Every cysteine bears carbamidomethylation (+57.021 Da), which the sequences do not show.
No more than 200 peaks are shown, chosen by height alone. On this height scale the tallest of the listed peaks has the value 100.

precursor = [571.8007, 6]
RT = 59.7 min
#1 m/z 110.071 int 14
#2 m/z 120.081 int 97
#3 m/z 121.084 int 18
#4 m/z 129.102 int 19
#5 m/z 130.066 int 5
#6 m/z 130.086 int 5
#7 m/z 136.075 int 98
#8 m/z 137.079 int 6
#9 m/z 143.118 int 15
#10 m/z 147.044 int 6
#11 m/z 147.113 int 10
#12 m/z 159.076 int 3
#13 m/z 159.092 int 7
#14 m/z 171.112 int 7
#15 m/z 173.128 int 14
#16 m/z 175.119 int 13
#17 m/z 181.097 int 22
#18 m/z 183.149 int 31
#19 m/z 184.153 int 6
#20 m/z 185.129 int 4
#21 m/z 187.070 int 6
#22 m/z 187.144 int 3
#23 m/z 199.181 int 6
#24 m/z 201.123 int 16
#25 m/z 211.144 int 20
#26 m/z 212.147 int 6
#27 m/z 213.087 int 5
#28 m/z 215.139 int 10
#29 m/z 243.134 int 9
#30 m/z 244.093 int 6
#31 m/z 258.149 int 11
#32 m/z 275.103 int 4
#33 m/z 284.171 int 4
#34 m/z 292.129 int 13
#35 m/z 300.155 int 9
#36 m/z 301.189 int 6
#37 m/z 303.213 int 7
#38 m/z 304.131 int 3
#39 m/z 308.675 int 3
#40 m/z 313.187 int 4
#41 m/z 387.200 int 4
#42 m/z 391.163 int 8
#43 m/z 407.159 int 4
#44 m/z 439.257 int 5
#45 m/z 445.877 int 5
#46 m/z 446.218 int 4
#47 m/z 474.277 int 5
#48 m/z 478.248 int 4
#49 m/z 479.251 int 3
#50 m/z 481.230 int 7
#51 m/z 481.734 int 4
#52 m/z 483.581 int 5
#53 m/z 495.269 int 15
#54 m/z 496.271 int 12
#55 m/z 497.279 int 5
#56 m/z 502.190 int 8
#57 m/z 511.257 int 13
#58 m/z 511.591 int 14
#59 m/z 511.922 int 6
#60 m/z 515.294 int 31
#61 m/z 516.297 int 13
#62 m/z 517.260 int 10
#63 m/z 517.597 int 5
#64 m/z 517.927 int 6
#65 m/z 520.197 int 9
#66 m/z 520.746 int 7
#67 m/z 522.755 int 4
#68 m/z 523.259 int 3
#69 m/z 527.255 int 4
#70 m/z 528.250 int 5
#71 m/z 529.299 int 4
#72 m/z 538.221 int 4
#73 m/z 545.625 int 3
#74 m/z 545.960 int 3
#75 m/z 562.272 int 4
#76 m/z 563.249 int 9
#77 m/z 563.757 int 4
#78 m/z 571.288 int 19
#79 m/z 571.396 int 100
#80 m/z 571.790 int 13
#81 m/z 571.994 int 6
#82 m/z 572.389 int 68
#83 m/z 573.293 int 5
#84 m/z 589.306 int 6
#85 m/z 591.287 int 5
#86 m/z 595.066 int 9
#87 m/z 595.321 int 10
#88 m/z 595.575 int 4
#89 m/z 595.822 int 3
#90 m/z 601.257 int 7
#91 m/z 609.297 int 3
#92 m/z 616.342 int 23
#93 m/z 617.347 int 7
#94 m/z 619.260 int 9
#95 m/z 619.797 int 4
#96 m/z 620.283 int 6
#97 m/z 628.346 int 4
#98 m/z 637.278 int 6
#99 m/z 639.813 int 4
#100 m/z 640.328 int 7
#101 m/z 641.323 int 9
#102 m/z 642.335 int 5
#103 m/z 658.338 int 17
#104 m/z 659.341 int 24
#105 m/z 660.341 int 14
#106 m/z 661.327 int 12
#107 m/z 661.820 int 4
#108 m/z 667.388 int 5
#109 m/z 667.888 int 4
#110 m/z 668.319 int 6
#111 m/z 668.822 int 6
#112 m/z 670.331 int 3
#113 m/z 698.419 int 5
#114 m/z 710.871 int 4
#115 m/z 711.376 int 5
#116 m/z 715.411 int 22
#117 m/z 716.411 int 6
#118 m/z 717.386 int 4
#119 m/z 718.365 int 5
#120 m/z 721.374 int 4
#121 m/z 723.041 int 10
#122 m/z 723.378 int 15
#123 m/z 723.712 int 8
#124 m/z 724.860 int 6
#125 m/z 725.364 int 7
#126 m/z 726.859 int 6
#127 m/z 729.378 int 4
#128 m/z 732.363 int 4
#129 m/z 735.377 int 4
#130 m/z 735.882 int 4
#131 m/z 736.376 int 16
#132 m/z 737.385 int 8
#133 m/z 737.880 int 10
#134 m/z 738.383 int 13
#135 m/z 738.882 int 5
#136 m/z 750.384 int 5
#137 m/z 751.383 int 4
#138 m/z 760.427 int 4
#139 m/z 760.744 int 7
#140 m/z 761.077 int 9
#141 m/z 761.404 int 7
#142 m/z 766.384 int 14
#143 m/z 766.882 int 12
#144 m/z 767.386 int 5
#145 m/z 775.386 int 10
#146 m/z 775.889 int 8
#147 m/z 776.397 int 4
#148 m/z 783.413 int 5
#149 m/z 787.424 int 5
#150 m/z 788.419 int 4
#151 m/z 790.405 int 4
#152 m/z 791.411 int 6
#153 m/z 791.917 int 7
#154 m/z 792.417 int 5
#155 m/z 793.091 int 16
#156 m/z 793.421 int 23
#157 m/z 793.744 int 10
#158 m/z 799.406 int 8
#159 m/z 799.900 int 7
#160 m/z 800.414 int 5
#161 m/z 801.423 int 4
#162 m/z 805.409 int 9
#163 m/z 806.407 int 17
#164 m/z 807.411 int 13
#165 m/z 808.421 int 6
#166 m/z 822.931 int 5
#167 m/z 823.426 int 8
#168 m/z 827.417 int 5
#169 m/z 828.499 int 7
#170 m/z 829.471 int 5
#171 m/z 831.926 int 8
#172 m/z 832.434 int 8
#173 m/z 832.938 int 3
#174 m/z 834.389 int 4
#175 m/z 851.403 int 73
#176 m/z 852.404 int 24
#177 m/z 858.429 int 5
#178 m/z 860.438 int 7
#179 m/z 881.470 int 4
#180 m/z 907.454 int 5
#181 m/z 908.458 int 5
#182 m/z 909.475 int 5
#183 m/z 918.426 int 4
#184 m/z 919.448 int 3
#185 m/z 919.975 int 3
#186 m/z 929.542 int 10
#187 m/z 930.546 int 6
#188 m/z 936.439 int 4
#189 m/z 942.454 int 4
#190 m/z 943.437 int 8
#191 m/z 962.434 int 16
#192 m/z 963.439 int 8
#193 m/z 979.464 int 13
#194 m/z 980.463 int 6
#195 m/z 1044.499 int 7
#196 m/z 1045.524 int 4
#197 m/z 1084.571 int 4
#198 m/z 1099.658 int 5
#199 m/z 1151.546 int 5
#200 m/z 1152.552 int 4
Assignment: ESGYTVLEGLPLSTQGHHWPHGITIVTPDRK
Confidence: 90%
Other contenders: nothing close
Mods: none | Formula: C154H237N43O46 | Backbone bonds with an ion: 16 of 30 | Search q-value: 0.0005 | Protein match: ArfGAP with dual PH domains 1 (Adap1, E9PY16) | Protein positions: 303-333 | Protein's organism: Mus musculus
Fragment annotation: 136.075 (imm Y) | 515.294 (y4) | 616.342 (y5) | 793.421 (y21+++ isotope) | 715.411 (y6) | 129.102 (y1-H2O) | 793.091 (y21+++) | 723.378 (y19+++ isotope) | 110.071 (imm H) | 516.297 (y4 isotope) | 258.149 (y4++) | 929.542 (y8) | 723.041 (y19+++) | 147.113 (y1) | 300.155 (y5-NH3++) | 520.197 (b5-H2O) | 619.260 (b6-H2O) | 761.077 (y20+++ isotope) | 723.712 (y19+++ 2nd isotope) | 760.744 (y20+++) | 617.347 (y5 isotope) | 159.092 (imm W) | 828.499 (y7) | 303.213 (y2) | 930.546 (y8 isotope) | 637.278 (b6) | 137.079 (imm Y isotope) | 716.411 (y6 isotope) | 667.388 (y12++) | 1099.658 (y10) | 130.086 (y1-NH3) | 732.363 (b7-H2O) | 667.888 (y12++ isotope) | 918.426 (b9-H2O) | 936.439 (b9) | 538.221 (b5) | 760.427 (y13++) | 308.675 (y5++)

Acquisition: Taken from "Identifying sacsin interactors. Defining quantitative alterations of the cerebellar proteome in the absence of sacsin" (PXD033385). The study covers Homo sapiens and Mus musculus. Sample conditions: strain: C57BL/6; material: cerebellum; genotype: Sacs knockout; extract: whole tissue lysate (8 M urea); method: Orbitrap Exploris 480. For digestion, trypsin was used. Dissociation method: HCD.